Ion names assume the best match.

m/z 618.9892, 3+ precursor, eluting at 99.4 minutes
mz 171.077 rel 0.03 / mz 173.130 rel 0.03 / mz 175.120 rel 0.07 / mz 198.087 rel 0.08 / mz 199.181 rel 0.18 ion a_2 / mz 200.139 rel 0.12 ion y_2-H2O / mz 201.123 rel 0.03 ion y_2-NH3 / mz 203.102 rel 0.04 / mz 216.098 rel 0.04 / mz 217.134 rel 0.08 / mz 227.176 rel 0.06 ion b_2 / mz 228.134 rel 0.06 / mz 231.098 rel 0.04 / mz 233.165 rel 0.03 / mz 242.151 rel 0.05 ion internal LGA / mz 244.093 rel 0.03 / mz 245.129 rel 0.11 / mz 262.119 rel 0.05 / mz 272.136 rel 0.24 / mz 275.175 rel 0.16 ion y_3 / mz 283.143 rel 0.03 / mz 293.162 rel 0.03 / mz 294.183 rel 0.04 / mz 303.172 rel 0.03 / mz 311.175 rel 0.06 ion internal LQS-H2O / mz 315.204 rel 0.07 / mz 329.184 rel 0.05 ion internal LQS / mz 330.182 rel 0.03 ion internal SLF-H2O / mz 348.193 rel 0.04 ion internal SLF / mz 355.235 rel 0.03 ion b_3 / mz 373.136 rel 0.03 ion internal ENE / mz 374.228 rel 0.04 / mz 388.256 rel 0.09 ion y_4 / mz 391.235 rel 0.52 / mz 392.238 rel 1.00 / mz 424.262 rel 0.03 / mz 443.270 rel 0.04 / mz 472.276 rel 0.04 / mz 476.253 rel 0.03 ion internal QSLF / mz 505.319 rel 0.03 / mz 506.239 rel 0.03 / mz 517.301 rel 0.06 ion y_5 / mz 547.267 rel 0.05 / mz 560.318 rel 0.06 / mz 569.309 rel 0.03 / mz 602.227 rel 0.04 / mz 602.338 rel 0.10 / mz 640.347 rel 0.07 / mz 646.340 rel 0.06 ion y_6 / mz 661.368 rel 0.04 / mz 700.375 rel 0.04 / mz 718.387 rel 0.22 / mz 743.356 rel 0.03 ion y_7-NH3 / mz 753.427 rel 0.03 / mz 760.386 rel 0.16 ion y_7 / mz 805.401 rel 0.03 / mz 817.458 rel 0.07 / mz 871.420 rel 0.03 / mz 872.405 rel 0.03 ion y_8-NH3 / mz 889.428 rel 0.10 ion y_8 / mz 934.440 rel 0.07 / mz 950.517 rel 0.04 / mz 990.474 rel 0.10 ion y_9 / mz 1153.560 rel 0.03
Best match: LLQSLFYTENEELGAK
Match confidence: 99%
PTMs: none
Explained intensity: 28%
Cleavages seen: 9 of 15
Measured neutral mass: 1853.946 Da
Residues whose order the peaks leave open: S4-Y7, G14-K16

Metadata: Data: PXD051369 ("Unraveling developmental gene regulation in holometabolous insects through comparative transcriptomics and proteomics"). Taxonomy: Bombyx mori. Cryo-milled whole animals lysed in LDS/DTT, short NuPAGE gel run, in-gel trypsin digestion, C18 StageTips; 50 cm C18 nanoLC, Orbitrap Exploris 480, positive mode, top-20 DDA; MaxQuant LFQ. Sample details: material: whole animal; time: egg, freshly laid (white); stage: egg. The digest was prepared with trypsin. Peptides were fragmented with HCD and the spectra were recorded on Orbitrap Exploris 480.